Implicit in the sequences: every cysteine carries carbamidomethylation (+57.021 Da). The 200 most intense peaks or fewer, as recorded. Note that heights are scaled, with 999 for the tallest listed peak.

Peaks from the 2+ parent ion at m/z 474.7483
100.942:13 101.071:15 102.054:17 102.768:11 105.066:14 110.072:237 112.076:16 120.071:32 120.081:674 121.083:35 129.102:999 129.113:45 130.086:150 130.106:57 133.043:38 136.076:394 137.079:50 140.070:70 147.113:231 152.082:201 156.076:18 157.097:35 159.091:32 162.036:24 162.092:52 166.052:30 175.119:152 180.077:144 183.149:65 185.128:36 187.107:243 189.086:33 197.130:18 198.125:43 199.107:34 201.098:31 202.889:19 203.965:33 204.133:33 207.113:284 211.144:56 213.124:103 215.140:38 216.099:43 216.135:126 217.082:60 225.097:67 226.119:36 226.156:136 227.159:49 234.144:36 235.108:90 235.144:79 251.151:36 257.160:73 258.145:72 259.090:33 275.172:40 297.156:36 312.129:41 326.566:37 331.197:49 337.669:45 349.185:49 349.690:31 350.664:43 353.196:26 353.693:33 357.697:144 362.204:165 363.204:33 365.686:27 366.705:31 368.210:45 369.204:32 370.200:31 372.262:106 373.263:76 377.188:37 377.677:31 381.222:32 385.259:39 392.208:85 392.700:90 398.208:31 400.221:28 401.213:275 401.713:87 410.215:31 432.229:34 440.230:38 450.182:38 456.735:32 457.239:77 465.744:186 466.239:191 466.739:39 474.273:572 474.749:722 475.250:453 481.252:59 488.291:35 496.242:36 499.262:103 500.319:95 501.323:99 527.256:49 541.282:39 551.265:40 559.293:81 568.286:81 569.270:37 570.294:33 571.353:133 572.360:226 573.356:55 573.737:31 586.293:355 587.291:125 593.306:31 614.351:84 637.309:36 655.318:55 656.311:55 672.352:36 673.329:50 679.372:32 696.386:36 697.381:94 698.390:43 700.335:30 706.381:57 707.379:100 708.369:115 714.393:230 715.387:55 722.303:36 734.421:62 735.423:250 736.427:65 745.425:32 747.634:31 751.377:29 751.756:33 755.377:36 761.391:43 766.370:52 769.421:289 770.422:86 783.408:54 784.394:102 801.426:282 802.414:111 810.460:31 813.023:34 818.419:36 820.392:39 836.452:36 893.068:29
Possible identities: {"FSKSHSQK": "99%"}
Error: -0.5 ppm
Matched intensity: 50%
Neutral mass: 947.482 Da
What each peak is: immonium Q at 101.07 | immonium H at 110.07 | immonium F at 120.08 | immonium F M+1 at 121.08 | y1-H2O at 129.10 | y1-NH3 at 130.09 | y1-H2O M+1 at 130.11 | y1 at 147.11 | int(SK-H2O) at 198.13 | a2 at 207.11 | int(SQ) at 216.10 | int(SK) at 216.14 | int(SH) at 225.10 | b2 at 235.11 | y2-H2O at 257.16 | y2-NH3 at 258.15 | y2 at 275.17 | int(SHS) at 312.13 | b6++ at 337.67 | y6-NH3++ at 349.19 | y6-NH3++ M+1 at 349.69 | int(KSH) at 353.20 | y6++ at 357.70 | y3 at 362.20 | y7-H2O++ at 392.21 | y7-NH3++ at 392.70 | y7++ at 401.21 | y7++ M+1 at 401.71 | b4-H2O at 432.23 | prec-H2O++ at 465.74 | prec-NH3++ at 466.24 | prec-NH3++ M+1 at 466.74 | prec++ at 474.75 | prec++ M+1 at 475.25 | y4-H2O at 481.25 | y4 at 499.26 | y5-H2O at 568.29 | y5-NH3 at 569.27 | y5 at 586.29 | y5 M+1 at 587.29 | b6-H2O at 656.31 | y6-H2O at 696.39 | y6 at 714.39 | y7-H2O at 783.41 | y7-NH3 at 784.39 | y7 at 801.43

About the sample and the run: Conditions of this sample: run type: standard. The method of fragmentation was HCD. The sample consists of synthetic peptides.